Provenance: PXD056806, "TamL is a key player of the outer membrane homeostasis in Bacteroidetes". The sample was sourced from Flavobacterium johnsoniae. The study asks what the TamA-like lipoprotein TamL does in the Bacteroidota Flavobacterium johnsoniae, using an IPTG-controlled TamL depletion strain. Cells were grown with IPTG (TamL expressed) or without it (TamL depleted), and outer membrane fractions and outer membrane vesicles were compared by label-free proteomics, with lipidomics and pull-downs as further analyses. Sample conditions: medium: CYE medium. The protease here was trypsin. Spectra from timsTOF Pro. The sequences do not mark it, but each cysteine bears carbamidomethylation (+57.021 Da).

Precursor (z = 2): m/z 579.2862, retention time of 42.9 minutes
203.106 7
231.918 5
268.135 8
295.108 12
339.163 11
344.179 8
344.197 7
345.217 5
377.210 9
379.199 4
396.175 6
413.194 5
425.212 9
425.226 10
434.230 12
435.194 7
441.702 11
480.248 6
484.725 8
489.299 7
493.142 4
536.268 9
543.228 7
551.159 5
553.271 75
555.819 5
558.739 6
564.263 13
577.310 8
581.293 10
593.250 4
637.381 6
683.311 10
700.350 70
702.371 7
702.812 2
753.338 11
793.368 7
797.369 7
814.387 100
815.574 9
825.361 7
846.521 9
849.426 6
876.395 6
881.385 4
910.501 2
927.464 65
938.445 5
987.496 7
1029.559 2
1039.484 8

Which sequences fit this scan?
TELNFQSYR, 99%

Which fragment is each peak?
  268.135 y(4)-H2O++
  344.179 b(3)
  425.212 y(3)
  553.271 y(4)
  683.311 y(5)-NH3
  814.387 y(6)
  927.464 y(7)
  1039.484 y(8)-NH3